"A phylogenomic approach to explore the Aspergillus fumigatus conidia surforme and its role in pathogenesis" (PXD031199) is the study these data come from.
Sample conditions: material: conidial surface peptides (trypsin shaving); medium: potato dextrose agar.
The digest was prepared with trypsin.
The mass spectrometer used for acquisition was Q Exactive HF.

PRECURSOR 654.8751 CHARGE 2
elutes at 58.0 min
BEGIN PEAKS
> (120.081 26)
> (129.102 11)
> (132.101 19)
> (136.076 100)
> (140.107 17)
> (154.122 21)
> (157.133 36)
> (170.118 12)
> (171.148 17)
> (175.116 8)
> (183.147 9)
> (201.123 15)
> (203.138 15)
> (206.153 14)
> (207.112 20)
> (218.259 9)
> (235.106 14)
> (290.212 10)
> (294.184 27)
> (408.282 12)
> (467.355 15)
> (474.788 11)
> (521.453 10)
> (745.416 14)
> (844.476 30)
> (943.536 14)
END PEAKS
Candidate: KTVTSLDVVYAL (very likely, 90%)
Modifications: none
Elemental formula: C60H101N13O19
Theoretical neutral mass: 1307.7337 Da
Matched intensity: 35%
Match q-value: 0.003
Order not fixed by the main ion series: K1-V8
Marked peaks: {"132.101": "y1", "136.076": "immonium Y", "203.138": "y2", "844.476": "b8", "943.536": "b9"}